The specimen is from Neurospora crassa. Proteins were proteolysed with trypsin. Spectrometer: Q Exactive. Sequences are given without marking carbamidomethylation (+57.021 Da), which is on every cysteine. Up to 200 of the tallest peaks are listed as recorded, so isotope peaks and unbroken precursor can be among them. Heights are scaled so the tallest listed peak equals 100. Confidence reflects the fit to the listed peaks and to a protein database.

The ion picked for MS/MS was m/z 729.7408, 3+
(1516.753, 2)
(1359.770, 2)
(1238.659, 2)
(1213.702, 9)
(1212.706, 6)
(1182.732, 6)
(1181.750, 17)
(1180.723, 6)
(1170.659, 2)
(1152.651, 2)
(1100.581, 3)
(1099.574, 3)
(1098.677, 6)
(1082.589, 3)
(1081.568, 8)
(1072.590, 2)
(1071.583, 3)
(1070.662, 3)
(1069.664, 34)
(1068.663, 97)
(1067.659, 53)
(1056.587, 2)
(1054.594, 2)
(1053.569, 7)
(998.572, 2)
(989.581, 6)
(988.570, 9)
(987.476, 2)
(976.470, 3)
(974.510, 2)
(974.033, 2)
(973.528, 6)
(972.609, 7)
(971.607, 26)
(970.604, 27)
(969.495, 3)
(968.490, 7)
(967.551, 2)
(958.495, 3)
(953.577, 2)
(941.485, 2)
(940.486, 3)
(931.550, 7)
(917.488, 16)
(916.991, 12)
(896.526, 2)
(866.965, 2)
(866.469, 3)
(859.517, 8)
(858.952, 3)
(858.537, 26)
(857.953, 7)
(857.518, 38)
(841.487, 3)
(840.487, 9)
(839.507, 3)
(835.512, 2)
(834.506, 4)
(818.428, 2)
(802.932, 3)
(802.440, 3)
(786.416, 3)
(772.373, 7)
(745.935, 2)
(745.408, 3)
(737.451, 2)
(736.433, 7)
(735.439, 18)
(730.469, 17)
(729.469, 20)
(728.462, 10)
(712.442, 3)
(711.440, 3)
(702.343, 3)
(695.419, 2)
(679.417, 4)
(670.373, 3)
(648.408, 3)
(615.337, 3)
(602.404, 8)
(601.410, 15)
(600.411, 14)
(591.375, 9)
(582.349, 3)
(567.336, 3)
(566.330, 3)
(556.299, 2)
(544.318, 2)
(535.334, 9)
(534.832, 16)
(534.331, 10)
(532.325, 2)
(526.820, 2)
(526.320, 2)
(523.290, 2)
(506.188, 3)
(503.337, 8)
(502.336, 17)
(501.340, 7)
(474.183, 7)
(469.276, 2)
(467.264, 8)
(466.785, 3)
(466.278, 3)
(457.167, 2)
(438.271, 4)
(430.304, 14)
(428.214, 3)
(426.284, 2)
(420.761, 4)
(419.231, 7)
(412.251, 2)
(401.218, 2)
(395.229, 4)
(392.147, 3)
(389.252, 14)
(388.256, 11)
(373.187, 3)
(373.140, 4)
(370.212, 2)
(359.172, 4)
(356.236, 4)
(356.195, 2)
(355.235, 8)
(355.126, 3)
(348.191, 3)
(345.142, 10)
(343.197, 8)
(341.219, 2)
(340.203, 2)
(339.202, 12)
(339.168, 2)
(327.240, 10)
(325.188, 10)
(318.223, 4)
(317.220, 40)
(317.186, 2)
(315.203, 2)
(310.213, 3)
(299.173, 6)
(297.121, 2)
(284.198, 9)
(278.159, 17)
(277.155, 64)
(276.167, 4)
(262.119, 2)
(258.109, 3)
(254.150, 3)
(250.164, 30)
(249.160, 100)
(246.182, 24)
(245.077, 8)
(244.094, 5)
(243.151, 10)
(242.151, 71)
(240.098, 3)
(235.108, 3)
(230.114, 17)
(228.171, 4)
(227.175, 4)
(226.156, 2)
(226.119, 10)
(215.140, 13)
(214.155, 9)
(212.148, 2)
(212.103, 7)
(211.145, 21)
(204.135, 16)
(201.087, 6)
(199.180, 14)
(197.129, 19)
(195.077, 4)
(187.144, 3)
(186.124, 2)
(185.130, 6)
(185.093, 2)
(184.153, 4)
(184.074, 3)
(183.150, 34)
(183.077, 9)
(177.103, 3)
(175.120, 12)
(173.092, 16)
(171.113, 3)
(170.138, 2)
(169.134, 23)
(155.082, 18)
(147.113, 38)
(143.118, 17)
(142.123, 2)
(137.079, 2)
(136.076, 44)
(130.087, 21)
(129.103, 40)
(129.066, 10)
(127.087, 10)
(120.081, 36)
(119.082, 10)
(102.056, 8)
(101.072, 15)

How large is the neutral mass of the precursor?
From (m/z − 1.00728) × 3 we get 2186.201 Da.

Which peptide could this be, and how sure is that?
AGIITQDEFNKLEQGLLAVK
How sure: firm

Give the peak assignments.
a2 at 101.072, immonium E at 102.056, immonium F at 120.081, b2 at 129.066, y1-H2O at 129.103, y1-NH3 at 130.087, y1 at 147.113, a3 at 214.155, y2-H2O at 228.171, b3 at 242.151, y2 at 246.182, GII internal at 284.198, QGL internal at 299.173, y3 at 317.220, y3 13C at 318.223, ITQ-H2O internal at 325.188, a4 at 327.240, ITQ internal at 343.197, TQD internal at 345.142, b4 at 355.235, b4 13C at 356.236, DEF internal at 392.147, LEQG internal at 428.214, y4 at 430.304, b5-H2O at 438.271, TQDE internal at 474.183, DEFN internal at 506.188, b6-H2O at 566.330, y6 at 600.411, y7-NH3 at 711.440, y7-NH3 13C at 712.442, y14 2+ at 802.440, y8-H2O at 839.507, y8-NH3 at 840.487, y8-NH3 13C at 841.487, y8 at 857.518, y15-NH3 2+ at 857.953, y15 2+ at 866.469, y15 2+ 13C at 866.965, y16 2+ at 916.991, y16 2+ 13C at 917.488, y9-NH3 at 953.577, y9 at 970.604, y9 13C at 971.607, y9 13C2 at 972.609, y17 2+ at 973.528, y17 2+ 13C at 974.033, y10 at 1098.677

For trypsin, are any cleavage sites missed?
No cut occurred after K11, so the count is 1.

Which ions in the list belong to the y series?
y1, y2, y3, y4, y6, y8, y9, y10, y14, y15, y16 and y17.

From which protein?
argininosuccinate lyase (arg-10, Q7S4I8), residues 56 to 75.

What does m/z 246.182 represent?
m/z 246.182 represents y2, namely the last 2 residues (VK), charge 1+.